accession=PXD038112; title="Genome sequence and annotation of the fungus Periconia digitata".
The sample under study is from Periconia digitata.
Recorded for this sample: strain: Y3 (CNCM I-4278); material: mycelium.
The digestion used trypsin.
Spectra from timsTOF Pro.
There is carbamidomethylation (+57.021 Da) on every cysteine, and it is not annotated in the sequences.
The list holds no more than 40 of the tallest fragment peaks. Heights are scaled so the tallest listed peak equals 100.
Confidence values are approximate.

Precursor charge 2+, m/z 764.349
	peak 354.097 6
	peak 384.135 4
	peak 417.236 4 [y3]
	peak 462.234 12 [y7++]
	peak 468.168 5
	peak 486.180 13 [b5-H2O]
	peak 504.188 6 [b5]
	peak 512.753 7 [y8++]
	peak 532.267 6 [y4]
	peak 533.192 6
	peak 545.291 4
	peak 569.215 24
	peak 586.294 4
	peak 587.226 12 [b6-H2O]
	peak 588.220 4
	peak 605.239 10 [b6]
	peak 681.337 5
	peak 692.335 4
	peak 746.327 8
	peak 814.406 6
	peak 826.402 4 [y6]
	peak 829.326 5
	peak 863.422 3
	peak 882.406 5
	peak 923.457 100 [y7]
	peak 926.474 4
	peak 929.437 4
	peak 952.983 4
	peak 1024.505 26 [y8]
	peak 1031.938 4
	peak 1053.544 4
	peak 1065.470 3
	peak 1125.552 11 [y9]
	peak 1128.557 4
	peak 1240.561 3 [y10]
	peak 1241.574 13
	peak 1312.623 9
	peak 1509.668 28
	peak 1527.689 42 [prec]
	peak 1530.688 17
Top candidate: ESADTTPFFDELR, high, 99%
Formula: C67H98N16O25
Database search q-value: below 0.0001
Organism: Periconia digitata
Order not shown by the fragments: E1-A3, E11-R13